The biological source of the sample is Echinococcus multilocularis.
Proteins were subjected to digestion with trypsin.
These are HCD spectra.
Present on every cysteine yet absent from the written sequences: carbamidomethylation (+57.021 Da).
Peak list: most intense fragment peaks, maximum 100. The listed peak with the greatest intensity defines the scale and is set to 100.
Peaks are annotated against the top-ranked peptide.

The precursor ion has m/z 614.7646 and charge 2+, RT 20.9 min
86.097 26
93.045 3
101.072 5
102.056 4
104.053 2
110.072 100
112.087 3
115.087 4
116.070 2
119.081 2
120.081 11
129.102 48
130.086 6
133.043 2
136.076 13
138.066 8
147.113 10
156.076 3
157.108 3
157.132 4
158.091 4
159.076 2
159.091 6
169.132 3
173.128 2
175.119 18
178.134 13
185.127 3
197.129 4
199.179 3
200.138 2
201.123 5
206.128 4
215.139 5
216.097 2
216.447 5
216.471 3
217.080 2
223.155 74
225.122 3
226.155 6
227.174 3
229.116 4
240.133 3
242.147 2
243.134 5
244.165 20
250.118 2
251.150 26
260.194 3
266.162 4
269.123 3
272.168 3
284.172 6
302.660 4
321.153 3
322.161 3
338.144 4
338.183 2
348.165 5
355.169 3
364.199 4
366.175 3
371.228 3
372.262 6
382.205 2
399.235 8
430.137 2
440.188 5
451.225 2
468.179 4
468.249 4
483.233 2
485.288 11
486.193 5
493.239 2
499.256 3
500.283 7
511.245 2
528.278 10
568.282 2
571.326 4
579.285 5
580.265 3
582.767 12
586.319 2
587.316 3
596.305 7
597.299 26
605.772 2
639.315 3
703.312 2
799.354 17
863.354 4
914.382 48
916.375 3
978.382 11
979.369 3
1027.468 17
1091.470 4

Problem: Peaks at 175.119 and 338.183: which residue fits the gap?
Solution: Spacing 163.064 -> tyrosine (Y), residue mass 163.063.

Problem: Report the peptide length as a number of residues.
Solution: Peptide length = 9 residues.

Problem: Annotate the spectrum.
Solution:
  175.119 y1 +R
  338.183 y2 +Y
  863.354 y6
  978.382 y7 +D
  1091.470 y8 +I
  251.150 b2 +HI
  366.175 b3 +D
  157.108 y1-H2O
  158.091 y1-NH3
  321.153 y2-NH3
  799.354 y6-CH4SO
  914.382 y7-CH4SO
  1027.468 y8-CH4SO
  348.165 b3-H2O
  223.155 a2
  582.767 p-CH4SO²⁺
  86.097 immonium L/I
  104.053 immonium M
  110.072 immonium H
  112.087 immonium R-NH3
  120.081 immonium F
  133.043 immonium C(cam)
  136.076 immonium Y

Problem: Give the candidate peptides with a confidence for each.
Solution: HIDCAM(ox)FYR - 99%